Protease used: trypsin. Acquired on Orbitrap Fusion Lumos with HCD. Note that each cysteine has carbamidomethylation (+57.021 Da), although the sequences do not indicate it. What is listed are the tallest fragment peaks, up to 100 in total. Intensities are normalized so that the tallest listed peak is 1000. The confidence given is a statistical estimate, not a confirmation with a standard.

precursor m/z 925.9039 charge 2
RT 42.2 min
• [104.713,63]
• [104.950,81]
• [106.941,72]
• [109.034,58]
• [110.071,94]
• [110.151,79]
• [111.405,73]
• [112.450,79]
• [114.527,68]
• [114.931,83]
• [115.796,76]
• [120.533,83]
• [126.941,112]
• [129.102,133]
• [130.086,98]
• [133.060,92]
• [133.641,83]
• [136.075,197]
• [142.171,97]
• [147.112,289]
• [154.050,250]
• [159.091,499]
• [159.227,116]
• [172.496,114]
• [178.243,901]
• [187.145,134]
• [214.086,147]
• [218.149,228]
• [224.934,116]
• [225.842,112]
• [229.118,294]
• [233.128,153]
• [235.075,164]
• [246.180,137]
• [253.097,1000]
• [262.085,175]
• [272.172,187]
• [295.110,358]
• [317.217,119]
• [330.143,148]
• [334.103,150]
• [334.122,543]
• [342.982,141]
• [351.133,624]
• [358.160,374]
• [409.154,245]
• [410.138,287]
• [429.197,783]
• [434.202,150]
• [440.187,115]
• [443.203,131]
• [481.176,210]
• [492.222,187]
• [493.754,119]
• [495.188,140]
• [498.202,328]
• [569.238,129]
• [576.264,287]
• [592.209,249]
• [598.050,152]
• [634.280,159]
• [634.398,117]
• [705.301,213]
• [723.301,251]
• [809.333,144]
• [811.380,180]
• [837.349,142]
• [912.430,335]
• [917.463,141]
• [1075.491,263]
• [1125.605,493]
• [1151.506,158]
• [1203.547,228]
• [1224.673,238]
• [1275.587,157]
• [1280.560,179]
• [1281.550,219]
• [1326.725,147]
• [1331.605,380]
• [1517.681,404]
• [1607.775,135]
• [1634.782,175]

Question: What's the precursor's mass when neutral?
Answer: 1849.793 Da, calculated as (m/z − 1.00728) × 2.

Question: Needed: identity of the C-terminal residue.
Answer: Lysine, K.

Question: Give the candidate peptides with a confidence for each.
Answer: WM[Oxidation]WGAQYTSEDYAVK
Posterior probability: 99%

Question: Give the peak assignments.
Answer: 334.122 (b2), 159.091 (immonium W), 1517.681 (y13), 1331.605 (y12), 912.430 (y8), 147.112 (y1), 1075.491 (y9), 1203.547 (y10), 136.075 (immonium Y), 811.380 (y7), 246.180 (y2), 129.102 (y1-H2O), 443.203 (int(WGAQ)), 317.217 (y3), 130.086 (y1-NH3)

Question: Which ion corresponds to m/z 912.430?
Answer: The ion observed at m/z 912.430 is y8. It represents the last 8 residues (TSEDYAVK), charge 1+.

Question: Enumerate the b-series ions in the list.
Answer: b2.

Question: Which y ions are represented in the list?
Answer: y1, y2, y3, y7, y8, y9, y10, y12 and y13.

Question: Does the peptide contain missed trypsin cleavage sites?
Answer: Zero missed sites.